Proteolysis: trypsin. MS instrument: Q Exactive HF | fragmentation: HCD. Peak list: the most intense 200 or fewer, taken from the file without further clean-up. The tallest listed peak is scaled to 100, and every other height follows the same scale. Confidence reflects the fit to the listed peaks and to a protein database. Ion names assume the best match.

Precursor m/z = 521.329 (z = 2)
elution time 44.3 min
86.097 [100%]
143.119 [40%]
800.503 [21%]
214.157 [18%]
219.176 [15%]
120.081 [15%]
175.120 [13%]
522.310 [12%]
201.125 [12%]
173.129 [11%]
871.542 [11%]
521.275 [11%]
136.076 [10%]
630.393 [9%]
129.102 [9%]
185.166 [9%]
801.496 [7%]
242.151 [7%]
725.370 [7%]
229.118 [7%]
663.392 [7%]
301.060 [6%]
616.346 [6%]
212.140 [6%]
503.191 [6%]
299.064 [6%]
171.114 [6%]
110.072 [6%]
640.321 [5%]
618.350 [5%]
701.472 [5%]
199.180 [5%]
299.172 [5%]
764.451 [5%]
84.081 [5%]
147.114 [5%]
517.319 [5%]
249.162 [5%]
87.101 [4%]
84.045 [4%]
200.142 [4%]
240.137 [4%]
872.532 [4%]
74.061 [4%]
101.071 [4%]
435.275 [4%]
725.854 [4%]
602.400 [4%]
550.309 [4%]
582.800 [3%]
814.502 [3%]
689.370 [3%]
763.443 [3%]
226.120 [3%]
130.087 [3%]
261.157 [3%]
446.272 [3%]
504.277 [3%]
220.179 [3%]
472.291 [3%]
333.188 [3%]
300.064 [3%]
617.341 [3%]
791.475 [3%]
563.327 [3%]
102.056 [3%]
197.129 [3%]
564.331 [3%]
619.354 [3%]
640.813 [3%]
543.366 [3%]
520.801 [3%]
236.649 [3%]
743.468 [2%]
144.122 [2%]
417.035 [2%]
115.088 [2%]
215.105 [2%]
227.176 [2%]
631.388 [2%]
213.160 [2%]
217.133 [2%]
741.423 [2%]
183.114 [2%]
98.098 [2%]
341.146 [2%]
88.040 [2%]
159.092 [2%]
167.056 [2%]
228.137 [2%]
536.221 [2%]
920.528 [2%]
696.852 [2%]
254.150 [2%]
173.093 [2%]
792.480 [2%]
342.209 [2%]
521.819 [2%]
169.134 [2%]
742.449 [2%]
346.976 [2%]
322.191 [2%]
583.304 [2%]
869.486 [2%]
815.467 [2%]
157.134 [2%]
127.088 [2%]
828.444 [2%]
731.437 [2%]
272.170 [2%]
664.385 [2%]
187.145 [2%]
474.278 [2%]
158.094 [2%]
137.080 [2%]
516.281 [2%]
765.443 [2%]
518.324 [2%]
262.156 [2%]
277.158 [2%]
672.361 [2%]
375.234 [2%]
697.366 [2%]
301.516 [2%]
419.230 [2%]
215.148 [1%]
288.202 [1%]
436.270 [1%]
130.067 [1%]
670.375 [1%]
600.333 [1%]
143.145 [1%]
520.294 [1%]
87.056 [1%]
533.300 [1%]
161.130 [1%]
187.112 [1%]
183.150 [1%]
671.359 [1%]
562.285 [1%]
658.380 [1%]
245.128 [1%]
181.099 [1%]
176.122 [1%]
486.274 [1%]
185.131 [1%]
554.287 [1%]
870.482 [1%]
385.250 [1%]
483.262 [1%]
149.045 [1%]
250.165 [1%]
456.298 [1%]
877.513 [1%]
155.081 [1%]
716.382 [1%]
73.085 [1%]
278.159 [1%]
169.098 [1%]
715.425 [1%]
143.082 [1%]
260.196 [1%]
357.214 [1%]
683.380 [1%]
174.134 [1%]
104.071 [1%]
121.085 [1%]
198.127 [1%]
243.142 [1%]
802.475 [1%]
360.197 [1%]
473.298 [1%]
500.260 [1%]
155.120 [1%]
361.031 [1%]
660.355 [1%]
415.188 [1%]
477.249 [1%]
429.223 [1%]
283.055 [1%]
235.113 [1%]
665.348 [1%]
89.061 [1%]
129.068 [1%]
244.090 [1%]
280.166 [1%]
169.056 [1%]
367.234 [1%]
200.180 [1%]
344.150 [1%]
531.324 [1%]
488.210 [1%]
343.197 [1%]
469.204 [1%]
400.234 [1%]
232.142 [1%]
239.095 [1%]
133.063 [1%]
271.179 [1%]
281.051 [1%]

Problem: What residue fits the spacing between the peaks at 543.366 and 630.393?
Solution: The gap equals 87.027 and corresponds to serine (S), which has a residue mass of 87.032.

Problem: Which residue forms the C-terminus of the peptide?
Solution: Arginine, i.e. R.

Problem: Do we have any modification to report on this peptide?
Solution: The answer is yes: carbamidomethylation on the N-terminus.

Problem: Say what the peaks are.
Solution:
- 175.120: y1 +R
- 288.202: y2 +L
- 543.366: y5 +AAL
- 630.393: y6 +S
- 800.503: y8 +GL
- 871.542: y9 +A
- 436.270: y9++
- 171.114: b1 +[Carbamidomethyl]-L
- 242.151: b2 +A
- 299.172: b3 +G
- 158.094: y1-NH3
- 143.119: a1
- 214.157: a2
- 271.179: a3
- 343.197: internal LSAA
- 86.097: imm L/I
- 87.101: imm L/I isotope
- 144.122: a1 isotope
- 176.122: y1 isotope

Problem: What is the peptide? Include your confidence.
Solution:
1. [Carbamidomethyl]-LAGLSAALLR [very likely]

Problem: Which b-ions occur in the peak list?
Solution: b1, b2 and b3.

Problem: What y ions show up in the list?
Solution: y1, y2, y5, y6, y8 and y9.

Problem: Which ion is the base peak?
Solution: m/z 86.097 is due to imm L/I, that is, the immonium ion of leucine or isoleucine.